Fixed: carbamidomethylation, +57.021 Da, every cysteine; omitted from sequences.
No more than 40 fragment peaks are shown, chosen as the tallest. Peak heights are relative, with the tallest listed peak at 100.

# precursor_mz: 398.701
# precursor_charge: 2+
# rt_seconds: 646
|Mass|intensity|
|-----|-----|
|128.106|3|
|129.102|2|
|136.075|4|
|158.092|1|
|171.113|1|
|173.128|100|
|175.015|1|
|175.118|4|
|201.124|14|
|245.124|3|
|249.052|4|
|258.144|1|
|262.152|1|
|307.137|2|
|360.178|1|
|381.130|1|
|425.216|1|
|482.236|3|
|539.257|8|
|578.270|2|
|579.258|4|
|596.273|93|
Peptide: SLGGGYSR
Confidence: confident, 99%
PTMs: none; Monoisotopic mass: 795.3875 Da; Intensity explained: 94%; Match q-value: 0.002; Source protein: Cell wall-associated protease (wprA, P54423); Taxon: Bacillus subtilis
Ions assigned:
136.075 → imm Y
158.092 → y1-NH3
171.113 → internal LG
173.128 → a2
175.118 → y1
201.124 → b2
245.124 → y2-NH3
258.144 → b3
262.152 → y2
425.216 → y3
482.236 → y4
539.257 → y5
578.270 → y6-H2O
579.258 → y6-NH3
596.273 → y6

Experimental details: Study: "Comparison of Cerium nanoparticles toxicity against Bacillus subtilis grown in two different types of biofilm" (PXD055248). Origin (species): Bacillus subtilis. The study compares the proteome of Bacillus subtilis grown in two biofilm modes, pellicle biofilm and swarming, and the bacterial response to cerium oxide and SiO2 nanoparticles at high and low concentrations in each mode. Shotgun proteomics was used to find differences linked to growth mode, such as sporulation, and to nanoparticle exposure, such as iron homeostasis. Recorded for this sample: strain: NCIB3610. Protease used: trypsin. Instrument: Q Exactive.